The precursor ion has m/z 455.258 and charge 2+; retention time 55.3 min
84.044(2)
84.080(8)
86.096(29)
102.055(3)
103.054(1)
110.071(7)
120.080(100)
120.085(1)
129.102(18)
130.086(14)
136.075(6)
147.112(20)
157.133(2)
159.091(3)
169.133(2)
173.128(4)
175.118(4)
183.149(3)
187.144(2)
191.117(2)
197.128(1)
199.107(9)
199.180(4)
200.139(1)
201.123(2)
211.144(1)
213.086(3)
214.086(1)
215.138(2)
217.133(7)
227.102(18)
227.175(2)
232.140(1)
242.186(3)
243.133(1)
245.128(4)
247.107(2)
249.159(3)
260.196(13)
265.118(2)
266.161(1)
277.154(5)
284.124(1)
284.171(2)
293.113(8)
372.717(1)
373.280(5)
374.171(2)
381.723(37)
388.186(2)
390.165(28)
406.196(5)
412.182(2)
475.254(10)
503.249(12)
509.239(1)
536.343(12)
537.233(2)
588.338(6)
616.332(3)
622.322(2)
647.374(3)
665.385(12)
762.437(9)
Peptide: FPEYILK (very strong)
Mods: none
Formula: C46H68N8O11
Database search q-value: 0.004
Measured neutral mass: 908.501 Da
Specificity: one end was not made by the enzyme
Annotation: 84.044 (E-H2O immonium), 84.080 (K-NH3 immonium), 86.096 (L/I immonium), 102.055 (E immonium), 120.080 (F immonium), 129.102 (y1-H2O), 130.086 (y1-NH3), 136.075 (Y immonium), 147.112 (y1), 199.107 (internal PE-CO), 199.180 (internal IL-CO), 217.133 (a2), 227.102 (internal PE), 227.175 (internal IL), 242.186 (y2-H2O), 245.128 (b2), 249.159 (internal YI-CO), 260.196 (y2), 265.118 (internal EY-CO), 277.154 (internal YI), 293.113 (internal EY), 372.717 (y6-H2O²⁺), 373.280 (y3), 374.171 (b3), 381.723 (y6²⁺), 388.186 (internal EYI-H2O), 390.165 (internal PEY), 406.196 (internal EYI), 503.249 (internal PEYI), 509.239 (a4), 536.343 (y4), 537.233 (b4), 616.332 (internal PEYIL), 647.374 (y5-H2O), 665.385 (y5), 762.437 (y6)

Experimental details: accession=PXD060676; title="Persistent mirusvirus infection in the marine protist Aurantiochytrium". Recorded for this sample: organism: Aurantiochytrium limacinum; strain: ATCC MYA-1381. Protease: trypsin. Spectra were acquired by HCD fragmentation; the instrument was Orbitrap Fusion Lumos.